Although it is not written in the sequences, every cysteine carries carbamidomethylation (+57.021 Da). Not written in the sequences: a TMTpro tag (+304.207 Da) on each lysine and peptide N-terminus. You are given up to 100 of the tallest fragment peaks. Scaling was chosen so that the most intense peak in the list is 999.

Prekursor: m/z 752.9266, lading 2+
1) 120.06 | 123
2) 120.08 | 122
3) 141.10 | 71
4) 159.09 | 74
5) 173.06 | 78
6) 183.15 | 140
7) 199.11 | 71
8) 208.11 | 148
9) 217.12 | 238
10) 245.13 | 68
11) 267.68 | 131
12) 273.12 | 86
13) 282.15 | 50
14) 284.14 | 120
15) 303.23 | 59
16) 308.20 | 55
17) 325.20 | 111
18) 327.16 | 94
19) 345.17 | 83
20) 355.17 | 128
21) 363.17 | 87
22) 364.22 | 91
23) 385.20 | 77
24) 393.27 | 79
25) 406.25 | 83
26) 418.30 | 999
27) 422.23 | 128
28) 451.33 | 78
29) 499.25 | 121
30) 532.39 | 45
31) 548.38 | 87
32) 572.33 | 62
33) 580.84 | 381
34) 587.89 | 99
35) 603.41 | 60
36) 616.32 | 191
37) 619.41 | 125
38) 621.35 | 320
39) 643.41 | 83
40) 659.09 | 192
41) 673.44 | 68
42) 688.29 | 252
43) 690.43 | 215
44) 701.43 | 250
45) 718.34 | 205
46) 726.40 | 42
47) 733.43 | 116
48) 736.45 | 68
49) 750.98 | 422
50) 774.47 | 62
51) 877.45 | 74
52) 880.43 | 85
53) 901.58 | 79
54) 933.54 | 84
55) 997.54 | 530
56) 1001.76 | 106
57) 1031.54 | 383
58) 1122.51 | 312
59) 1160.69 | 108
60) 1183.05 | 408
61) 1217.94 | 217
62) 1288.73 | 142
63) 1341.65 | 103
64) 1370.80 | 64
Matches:
1) LPWAQLFQPT (99%)
PTMs: only the fixed ones | Precursor error: -1.6 ppm | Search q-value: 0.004 | Residues whose order the peaks leave open: P2-W3, A4-F7
Marked peaks: b1 418.30, b3 701.43, y2 217.12, b8 1288.73, y1 120.06, imm(F) 120.08, y3-H2O 327.16, y3 345.17, imm(W) 159.09, y2-H2O 199.11, a3 673.44

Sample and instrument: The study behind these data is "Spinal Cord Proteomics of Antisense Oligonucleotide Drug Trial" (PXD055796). Sample origin: Homo sapiens. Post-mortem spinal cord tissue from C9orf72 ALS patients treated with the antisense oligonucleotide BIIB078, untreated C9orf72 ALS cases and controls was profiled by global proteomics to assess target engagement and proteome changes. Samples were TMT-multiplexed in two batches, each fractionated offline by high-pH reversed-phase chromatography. Conditions of this sample: run type: fraction series; material: spinal cord tissue; extract: high-pH reversed-phase peptide fraction; fraction: 43. The digestion used trypsin. The mass spectrometer used was Orbitrap Astral, with HCD as the fragmentation method.